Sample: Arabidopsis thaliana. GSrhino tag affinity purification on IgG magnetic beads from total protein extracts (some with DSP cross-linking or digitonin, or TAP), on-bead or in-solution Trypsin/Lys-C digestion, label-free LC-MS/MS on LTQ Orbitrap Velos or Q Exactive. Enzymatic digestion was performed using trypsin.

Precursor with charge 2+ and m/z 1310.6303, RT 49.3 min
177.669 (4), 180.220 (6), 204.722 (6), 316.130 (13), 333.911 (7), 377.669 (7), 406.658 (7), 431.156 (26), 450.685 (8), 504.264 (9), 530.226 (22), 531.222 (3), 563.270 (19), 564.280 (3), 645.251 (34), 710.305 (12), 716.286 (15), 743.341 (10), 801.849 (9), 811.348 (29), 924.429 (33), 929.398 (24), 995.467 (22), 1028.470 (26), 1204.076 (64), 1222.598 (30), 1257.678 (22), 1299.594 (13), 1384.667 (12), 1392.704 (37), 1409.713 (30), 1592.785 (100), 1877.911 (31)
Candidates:
1. VNPW(diox)DVDAVAEAVNLALTM(ox)GETEK - strong, 85%
Elemental formula: C112H178N28O42S; Calculated mass: 2619.2374 Da; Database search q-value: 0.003; Precursor neutral mass: 2619.246 Da; Stretches of unproven order: V1-N2, P3-V6, D7-A8, A10-E11, N14-L15, G20-K24
Fragment ions: 563.27 y5, 710.31 y6, 811.35 y7, 924.43 y8, 995.47 y9, 1222.60 y11, 1392.70 y13, 1592.79 y15, 1877.91 y18, 1204.08 y22++, 743.34 b6, 929.40 b8, 1028.47 b9, 1299.59 b12, 316.13 internal PW(diox), 431.16 internal PW(diox)D, 530.23 internal PW(diox)DV, 645.25 internal PW(diox)DVD, 716.29 internal PW(diox)DVDA